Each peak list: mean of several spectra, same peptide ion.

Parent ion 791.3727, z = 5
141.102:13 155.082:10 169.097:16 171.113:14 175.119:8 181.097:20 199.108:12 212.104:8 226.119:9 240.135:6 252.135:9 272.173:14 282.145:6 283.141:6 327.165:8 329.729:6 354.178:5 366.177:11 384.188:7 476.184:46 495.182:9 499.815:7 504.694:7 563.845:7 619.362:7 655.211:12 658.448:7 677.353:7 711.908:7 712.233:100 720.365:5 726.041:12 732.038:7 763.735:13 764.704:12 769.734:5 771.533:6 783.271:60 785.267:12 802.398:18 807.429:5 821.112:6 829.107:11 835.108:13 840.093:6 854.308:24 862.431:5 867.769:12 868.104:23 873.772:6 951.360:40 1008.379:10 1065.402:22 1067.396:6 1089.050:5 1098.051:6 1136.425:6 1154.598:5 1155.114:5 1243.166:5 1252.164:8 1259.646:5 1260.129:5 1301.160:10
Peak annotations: 175.119 [y1], 495.182 [y3], 655.211 [y4], 712.233 [y5], 783.271 [y6], 854.308 [y7], 951.360 [y8], 476.184 [y8^2], 1008.379 [y9], 504.694 [y9^2], 1065.402 [y10], 658.448 [b3], 329.729 [b3^2], 771.533 [b4], 677.353 [b9^2], 862.431 [b13^2], 764.704 [b19^3], 802.398 [b20^3], 840.093 [b21^3], 873.772 [b22^3], 499.815 [b7-98^2], 563.845 [b8-98^2], 1301.160 [b22-18^2], 141.102 [int(PA-28)], 155.082 [int(GP)], 169.097 [int(PA)], 171.113 [int(LG)], 181.097 [int(TP-18)], 199.108 [int(TP)], 212.104 [int(GGP)], 226.119 [int(GPA)], 240.135 [int(PAA)], 283.141 [int(AGGP)], 327.165 [int(PTAG)], 384.188 [int(PTAGG)]
Assignment: (itraq4)-K(itraq4)LQLGTS(ph)QEGQGQTGSHGELLTPTAGGPAAGC(cam)C(cam)C(cam)R
Match confidence: toss-up, 60%
Alternatives: (itraq4)-K(itraq4)LQLGT(ph)SQEGQGQTGSHGELLTPTAGGPAAGC(cam)C(cam)C(cam)R (long shot, 35%)
Positional isomers that this scan does not fully resolve.
Protein match: Calcium/calmodulin-dependent protein kinase type 1 (Camk1, Q91YS8)
Residues: 318-352
Organism: Mus musculus

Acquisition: This one is from Mus musculus. Peptide fragmentation: HCD.